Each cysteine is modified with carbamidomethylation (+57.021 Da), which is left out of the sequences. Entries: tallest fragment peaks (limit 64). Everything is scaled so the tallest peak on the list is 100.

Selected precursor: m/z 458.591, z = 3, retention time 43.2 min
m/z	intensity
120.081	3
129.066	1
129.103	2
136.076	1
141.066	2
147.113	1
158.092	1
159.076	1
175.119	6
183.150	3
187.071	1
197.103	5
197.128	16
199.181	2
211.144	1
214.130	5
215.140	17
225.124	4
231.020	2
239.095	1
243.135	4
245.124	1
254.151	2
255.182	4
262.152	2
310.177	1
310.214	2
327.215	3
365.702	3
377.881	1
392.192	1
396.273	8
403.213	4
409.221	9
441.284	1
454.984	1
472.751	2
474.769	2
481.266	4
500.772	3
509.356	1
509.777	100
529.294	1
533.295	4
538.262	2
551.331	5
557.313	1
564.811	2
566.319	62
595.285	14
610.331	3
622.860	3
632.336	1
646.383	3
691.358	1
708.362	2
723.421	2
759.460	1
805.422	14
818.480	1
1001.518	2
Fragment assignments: 175.119 [y1] | 262.152 [y2] | 409.221 [y3] | 538.262 [y4] | 595.285 [y5] | 708.362 [y6] | 805.422 [y7] | 403.213 [y7(2+)] | 481.266 [y8(2+)] | 509.777 [y9(2+)] | 566.319 [y10(2+)] | 377.881 [y10(3+)] | 622.860 [y11(2+)] | 243.135 [b2] | 158.092 [y1-17] | 245.124 [y2-17] | 392.192 [y3-17] | 472.751 [y8-17(2+)] | 1001.518 [y9-17] | 500.772 [y9-18(2+)] | 557.313 [y10-18(2+)] | 225.124 [b2-18] | 551.331 [b5-18] | 215.140 [a2] | 159.076 [int GE-28] | 183.150 [int PI-28] | 187.071 [int GE] | 211.144 [int PI] | 214.130 [int GR] | 327.215 [int IGR] | 120.081 [imm(F)]
Ranked matches:
1. ELIGRPIGEFSR, probability 99%
Mods: none | Formula: C61H100N18O18 | Calculated mass: 1372.7463 Da | Bond coverage: 11 of 11

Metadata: Source organism: Homo sapiens. Fragmentation by HCD.